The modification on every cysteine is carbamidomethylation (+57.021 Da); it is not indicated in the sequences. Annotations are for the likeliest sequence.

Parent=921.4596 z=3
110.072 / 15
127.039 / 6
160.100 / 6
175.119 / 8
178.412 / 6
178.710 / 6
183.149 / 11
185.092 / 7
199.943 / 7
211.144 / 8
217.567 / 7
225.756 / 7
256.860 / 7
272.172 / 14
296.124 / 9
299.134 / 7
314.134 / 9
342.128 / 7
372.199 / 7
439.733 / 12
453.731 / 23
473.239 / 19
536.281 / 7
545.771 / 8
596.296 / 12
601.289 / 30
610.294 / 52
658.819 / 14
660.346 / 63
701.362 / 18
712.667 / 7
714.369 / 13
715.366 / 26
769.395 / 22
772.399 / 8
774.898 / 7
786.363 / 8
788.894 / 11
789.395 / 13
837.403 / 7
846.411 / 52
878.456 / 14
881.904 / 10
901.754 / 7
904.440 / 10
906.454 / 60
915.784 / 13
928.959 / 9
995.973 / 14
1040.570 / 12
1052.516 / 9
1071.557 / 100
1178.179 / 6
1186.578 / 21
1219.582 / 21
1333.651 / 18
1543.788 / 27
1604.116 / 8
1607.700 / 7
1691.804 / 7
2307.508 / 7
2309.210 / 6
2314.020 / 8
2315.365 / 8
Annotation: 110.072 [Imm-H] | 175.119 [y1] | 183.149 [internal-PI-CO] | 185.092 [internal-PS] | 211.144 [internal-PI] | 272.172 [y2] | 296.124 [internal-PSE-H2O] | 299.134 [internal-PSN] | 314.134 [internal-PSE] | 372.199 [b3] | 453.731 [b8++] | 473.239 [internal-PIFD] | 536.281 [y9++] | 545.771 [b10++] | 601.289 [b11-H2O++] | 610.294 [b11++] | 658.819 [b12++] | 660.346 [y5] | 715.366 [b13++] | 769.395 [b7] | 772.399 [y13++] | 788.894 [b14++] | 789.395 [b14++ isotope] | 837.403 [b15-H2O++] | 846.411 [b15++] | 878.456 [a8] | 906.454 [b8] | 915.784 [precursor-NH3+++] | 928.959 [y16++] | 1052.516 [y18-H2O++] | 1071.557 [y9] | 1186.578 [y10] | 1219.582 [b11] | 1333.651 [y11] | 1543.788 [y13] | 1691.804 [b15]
Matches:
* SQRPATQHPSEPIFDPSNIPYQPR (near certain)
Modifications: none
Chemical formula: C122H184N36O38
Theoretical neutral mass: 2761.3572 Da
Explained intensity: 76%
Bonds covered: 12 of 23
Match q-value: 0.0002
Protein match: Ubiquitin system component Cue (A0A0F7SG39)
Protein positions: 101-124
Observed mass: 2761.357 Da
Order not fixed by the main ion series: S1-R3, P4-Q7, P9-S10, P16-I19, P20-Q22

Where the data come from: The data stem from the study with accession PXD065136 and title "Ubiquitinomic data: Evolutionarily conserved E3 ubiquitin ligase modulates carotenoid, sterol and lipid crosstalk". Sample: Phaffia rhodozyma. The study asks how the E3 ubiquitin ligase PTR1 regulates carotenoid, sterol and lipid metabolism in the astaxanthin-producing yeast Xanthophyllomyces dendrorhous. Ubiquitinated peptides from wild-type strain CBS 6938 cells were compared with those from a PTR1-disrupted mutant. The sample was digested using trypsin. Instrument: Q Exactive HF-X, HCD.